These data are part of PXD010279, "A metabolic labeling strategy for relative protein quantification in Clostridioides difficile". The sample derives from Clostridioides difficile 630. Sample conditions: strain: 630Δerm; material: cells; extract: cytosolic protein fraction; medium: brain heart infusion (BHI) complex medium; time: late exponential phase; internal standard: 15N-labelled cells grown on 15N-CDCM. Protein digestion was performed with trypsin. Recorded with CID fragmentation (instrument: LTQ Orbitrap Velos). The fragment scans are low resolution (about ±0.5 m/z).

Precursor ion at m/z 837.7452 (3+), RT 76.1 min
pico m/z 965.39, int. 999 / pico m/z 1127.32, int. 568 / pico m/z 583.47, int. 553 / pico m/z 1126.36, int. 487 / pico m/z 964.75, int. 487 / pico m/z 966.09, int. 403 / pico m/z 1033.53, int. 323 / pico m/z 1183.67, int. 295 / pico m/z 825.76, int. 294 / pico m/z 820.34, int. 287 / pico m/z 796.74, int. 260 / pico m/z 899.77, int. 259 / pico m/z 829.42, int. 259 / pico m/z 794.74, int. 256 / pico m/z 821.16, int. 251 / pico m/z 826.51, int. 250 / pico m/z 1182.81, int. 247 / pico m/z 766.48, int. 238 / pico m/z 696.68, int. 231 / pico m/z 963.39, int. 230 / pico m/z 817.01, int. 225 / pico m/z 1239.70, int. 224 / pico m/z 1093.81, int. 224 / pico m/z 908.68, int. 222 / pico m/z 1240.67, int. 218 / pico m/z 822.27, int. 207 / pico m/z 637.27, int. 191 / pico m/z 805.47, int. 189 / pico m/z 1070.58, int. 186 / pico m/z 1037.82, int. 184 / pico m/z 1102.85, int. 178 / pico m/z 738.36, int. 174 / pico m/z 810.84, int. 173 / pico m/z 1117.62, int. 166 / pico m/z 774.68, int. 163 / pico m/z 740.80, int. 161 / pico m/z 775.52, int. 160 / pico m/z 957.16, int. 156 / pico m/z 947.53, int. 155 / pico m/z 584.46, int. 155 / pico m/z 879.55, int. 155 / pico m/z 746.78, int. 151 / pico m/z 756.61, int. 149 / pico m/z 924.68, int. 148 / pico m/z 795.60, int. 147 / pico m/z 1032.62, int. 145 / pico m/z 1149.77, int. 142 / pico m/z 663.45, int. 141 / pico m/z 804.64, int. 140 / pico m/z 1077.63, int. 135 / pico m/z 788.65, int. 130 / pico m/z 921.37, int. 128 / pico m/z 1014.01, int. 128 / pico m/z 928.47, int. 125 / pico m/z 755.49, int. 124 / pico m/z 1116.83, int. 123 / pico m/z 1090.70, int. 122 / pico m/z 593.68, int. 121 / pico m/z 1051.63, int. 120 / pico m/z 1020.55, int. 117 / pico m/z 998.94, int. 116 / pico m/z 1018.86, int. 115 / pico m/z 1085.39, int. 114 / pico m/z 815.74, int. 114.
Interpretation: GSGSASN[Deamidated]GNTEYISNM[Oxidation]DLIPIILK
Confidence: very weak
Lower-ranked matches: GSGSASNGNTEYISN[Deamidated]M[Oxidation]DLIPIILK - very weak; GSGSASNGN[Deamidated]TEYISNM[Oxidation]DLIPIILK - very weak
The peaks do not settle the modification site.
Neutral mass: 2510.214 Da
Assignments for the first candidate: {"y5": 583.47, "y5 13C": 584.46, "y6": 696.68, "b18^2": 908.68, "y8": 924.68, "b11": 963.39, "b19^2": 965.39, "y18^2": 1033.53, "b12 or b22^2": 1126.36, "b13": 1239.70, "b13 13C": 1240.67}